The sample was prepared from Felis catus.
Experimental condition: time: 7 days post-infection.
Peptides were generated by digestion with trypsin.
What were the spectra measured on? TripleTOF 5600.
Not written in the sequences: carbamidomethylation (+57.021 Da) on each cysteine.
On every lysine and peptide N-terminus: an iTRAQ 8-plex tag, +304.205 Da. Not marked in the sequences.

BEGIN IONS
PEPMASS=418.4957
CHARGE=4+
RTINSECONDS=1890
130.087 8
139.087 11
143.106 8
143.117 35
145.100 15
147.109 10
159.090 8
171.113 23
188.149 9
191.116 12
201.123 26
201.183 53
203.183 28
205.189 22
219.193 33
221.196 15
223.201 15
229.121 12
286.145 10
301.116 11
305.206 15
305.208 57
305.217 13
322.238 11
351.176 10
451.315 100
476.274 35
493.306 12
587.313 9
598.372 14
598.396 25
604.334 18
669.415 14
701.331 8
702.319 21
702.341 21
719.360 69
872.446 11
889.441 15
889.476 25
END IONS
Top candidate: NGQDLGIAFK
Confidence in the match: near certain, 99%
Also possible: none in contention
PTMs: only the fixed ones
Molecular formula: C61[13C]14H123N19[15N]2O21
Calculated monoisotopic mass: 1669.9613 Da
Mass error: -4.5 ppm
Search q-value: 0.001
Protein match: Uncharacterized protein (HNRNPU, A0ABI7WM29)
Order not shown by the fragments: N1-G2, L5-G6
Annotated peaks:
y1 451.32
b2 476.27
b3-NH3 587.31
y2 598.40
b3 604.33
y3 669.42
b4-NH3 702.34
b4 719.36
b6-NH3 872.45
b6 889.48